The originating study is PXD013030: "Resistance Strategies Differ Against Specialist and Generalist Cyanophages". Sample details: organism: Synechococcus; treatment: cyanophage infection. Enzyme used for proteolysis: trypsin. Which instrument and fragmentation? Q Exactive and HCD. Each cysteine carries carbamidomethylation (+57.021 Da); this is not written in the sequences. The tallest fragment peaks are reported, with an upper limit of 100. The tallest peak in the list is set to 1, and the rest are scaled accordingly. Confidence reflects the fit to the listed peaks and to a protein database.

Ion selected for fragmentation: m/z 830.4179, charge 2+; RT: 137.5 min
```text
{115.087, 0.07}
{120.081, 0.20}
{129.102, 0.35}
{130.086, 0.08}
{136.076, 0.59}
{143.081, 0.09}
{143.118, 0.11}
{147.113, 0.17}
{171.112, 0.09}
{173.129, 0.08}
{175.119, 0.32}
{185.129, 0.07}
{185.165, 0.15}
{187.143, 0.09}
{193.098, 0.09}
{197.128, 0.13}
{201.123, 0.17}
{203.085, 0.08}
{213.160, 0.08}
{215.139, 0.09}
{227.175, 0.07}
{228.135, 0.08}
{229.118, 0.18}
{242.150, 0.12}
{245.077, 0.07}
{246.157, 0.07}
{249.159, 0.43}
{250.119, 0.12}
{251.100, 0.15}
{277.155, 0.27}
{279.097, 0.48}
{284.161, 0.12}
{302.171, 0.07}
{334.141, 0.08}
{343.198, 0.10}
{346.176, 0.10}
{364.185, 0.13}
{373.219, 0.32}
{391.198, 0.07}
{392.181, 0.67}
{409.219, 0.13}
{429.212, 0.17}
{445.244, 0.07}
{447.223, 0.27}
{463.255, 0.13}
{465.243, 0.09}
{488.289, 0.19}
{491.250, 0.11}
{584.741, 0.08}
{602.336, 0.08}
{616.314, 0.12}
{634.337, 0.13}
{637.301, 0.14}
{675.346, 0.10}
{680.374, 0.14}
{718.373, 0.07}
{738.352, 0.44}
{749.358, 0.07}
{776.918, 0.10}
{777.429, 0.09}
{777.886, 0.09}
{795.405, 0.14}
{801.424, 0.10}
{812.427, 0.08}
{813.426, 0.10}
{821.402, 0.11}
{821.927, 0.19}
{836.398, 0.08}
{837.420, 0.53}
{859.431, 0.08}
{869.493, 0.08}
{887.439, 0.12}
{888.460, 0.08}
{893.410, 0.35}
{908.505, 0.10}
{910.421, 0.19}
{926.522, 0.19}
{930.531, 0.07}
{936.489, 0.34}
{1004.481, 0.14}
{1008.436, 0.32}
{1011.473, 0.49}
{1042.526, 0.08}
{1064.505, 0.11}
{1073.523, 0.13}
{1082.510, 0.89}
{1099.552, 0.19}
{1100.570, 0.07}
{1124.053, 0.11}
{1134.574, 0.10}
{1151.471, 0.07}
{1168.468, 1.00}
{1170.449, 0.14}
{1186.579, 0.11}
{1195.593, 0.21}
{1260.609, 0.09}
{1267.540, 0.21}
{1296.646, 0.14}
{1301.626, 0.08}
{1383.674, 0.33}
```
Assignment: IYSTIATDDSAIYAR [99%]
Formula: C73H114N18O26 | Calculated mass: 1658.8152 Da | Matched intensity: 32% | Bonds covered: 11 of 14 | Measured neutral mass: 1658.821 Da
Annotated peaks: 1082.51: y10; 136.08: Y immonium; 1011.47: y9; 249.16: a2; 893.41: y8-NH3; 1383.67: y13; 175.12: y1; 447.22: b4-H2O; 277.16: b2; 1195.59: y11; 910.42: y8; 1296.65: y12; 680.37: y6; 795.41: y7; 409.22: y3; 364.19: b3; 284.16: internal STI-H2O; 1064.51: y10-H2O; 821.40: prec-H2O^2; 346.18: b3-H2O; 246.16: y2; 302.17: internal STI